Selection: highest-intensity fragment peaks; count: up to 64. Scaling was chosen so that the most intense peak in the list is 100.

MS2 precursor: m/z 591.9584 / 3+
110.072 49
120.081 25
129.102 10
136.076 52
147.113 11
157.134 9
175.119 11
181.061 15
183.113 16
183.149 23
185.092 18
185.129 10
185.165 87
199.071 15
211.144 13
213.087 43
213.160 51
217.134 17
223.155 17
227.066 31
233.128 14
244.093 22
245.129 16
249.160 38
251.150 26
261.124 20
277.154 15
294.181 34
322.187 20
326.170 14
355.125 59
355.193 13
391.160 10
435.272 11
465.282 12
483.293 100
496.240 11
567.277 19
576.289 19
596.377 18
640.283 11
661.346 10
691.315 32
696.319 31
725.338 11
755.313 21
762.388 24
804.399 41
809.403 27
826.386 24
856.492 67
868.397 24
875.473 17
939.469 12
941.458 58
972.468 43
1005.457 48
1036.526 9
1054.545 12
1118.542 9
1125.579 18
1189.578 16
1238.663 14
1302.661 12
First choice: EDQVIALHIDNGFM[+15.9949]R
Estimated confidence: 99%
Modifications: oxidation on M14; Elemental formula: C76H120N22O25S; Backbone bonds with an ion: 8 of 14; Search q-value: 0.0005; Measured neutral mass: 1772.853 Da
Ions assigned:
- 175.119: y1
- 640.283: y5
- 755.313: y6
- 868.397: y7
- 1005.457: y8
- 1118.542: y9
- 1189.578: y10
- 1302.661: y11
- 576.289: y5-CH4SO
- 691.315: y6-CH4SO
- 804.399: y7-CH4SO
- 941.458: y8-CH4SO
- 1054.545: y9-CH4SO
- 1125.579: y10-CH4SO
- 1238.663: y11-CH4SO
- 227.066: b2-H2O
- 355.125: b3-H2O
- 567.277: b5-H2O
- 322.187: internal ALH
- 435.272: internal IALH
- 110.072: H immonium
- 120.081: F immonium

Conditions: Species in the dataset: Spodoptera frugiperda and Trichoplusia ni. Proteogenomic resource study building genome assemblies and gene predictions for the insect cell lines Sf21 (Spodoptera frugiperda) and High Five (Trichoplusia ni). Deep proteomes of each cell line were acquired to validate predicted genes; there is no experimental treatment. Experimental condition: strain: Sf21; material: cells; extract: tryptic peptides, high pH reversed-phase prefractionated; method: MaxQuant Andromeda peak list, HCD FTMS. The digest was prepared with trypsin. Where isotope peaks gave a fragment's charge, it was converted to its singly charged m/z.